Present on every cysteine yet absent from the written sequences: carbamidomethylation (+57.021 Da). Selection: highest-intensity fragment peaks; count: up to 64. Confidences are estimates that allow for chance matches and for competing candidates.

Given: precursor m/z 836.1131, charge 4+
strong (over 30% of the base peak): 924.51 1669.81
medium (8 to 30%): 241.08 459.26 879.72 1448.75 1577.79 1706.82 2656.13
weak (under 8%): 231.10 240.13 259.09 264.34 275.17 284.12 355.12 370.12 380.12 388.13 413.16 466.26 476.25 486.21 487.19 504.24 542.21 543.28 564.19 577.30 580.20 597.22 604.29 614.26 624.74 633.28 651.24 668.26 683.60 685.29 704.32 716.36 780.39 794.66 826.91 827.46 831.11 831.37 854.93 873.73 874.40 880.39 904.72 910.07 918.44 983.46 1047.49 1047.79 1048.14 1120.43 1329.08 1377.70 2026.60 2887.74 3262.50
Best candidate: AEGNNQAPGEEEEEEEEATNTHPPASLPSQK + a sodium ion in place of a proton (+21.982 Da) (site open)
Assignment confidence: low
Precursor neutral mass: 3340.423 Da
Fragment assignments: y9 (924.51); y4 (459.26); y15 (1577.79); y14 (1448.75); y16 (1706.82); y14-NH3 2+ (716.36); b7-NH3 (668.26); y17 2+ (918.44); b7 (685.29); y13 (1377.70); y8 (827.46); b6-NH3 (597.22); y29 3+ (1047.79); y25 3+ (910.07); int(EEE-H2O) (370.12); y15-H2O 2+ (780.39); y24 2+ (1329.08); y19 2+ (1047.49); b6 (614.26); int(PGE(+21.98)EE) (564.19); int(PPASL) (466.26); b4-NH3 (355.12); y2 (275.17); int(EEE) (388.13)

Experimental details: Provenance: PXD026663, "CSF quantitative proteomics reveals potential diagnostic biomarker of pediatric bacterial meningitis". Sample source (organism): Homo sapiens. CSF 50 ul, RapigestSF denaturation, DTT reduction, IAM alkylation, overnight trypsin digestion, desalting; nanoLC (EASY-nLC 1000) Q Exactive Plus, 120 min gradient, DDA HCD. Experimental condition: material: cerebrospinal fluid. Protein digestion was performed with trypsin. Charge deconvolution was applied to those fragments whose charge was readable.